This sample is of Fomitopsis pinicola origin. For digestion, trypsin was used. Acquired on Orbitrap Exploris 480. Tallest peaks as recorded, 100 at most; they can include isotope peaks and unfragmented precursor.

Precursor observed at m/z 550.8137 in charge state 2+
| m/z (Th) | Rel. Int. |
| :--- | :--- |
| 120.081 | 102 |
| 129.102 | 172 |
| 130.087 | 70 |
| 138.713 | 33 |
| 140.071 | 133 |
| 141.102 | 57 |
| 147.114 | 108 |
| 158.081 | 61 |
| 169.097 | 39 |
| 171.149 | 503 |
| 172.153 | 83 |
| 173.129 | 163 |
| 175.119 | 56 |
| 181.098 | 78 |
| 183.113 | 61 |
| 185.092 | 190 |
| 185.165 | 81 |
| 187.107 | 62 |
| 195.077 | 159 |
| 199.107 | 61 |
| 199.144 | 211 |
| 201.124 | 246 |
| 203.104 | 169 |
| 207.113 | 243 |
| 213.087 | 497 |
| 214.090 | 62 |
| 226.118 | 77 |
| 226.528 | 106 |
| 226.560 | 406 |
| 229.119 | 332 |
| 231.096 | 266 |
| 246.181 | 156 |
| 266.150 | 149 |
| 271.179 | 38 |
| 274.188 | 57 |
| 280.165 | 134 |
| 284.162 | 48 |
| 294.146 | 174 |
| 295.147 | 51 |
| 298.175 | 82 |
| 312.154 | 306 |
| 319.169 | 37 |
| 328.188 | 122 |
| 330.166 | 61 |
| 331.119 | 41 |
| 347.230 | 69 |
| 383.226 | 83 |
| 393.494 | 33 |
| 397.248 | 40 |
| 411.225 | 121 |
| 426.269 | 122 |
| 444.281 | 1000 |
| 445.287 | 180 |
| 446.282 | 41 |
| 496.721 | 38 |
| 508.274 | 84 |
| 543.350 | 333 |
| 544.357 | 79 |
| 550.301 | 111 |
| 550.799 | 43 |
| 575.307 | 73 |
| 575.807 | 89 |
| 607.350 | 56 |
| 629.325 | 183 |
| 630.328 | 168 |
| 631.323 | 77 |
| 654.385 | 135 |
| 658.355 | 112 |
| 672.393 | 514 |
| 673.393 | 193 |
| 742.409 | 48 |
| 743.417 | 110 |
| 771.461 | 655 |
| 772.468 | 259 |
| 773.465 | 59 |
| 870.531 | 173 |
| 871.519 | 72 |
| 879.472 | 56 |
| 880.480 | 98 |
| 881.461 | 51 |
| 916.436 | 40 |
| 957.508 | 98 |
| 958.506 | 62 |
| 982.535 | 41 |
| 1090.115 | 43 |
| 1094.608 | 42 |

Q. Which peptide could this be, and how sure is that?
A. ETVVEVPTVK
Confidence: confident, 99%

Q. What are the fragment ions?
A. 129.102 = y1-H2O | 130.087 = y1-NH3 | 147.114 = y1 | 171.149 = internal VV-CO | 172.153 = internal VV-CO M+1 | 173.129 = internal TV-CO | 181.098 = internal PT-H2O | 183.113 = internal TV-H2O | 199.107 = internal PT | 199.144 = internal VV | 201.124 = internal TV | 203.104 = a2 | 213.087 = b2-H2O | 214.090 = b2-H2O M+1 | 229.119 = internal VE | 231.096 = b2 | 246.181 = y2 | 280.165 = internal VPT-H2O | 298.175 = internal VPT | 312.154 = b3-H2O | 328.188 = y6-NH3++ | 330.166 = b3 | 347.230 = y3 | 397.248 = internal VPTV | 411.225 = b4-H2O | 426.269 = y4-H2O | 444.281 = y4 | 445.287 = y4 M+1 | 543.350 = y5 | 544.357 = y5 M+1 | 654.385 = y6-H2O | 672.393 = y6 | 673.393 = y6 M+1 | 771.461 = y7 | 772.468 = y7 M+1 | 773.465 = y7 M+2 | 870.531 = y8

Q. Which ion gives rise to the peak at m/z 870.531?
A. m/z: 870.531 | Ion: y8 | Description: the last 8 residues (VVEVPTVK), charge 1+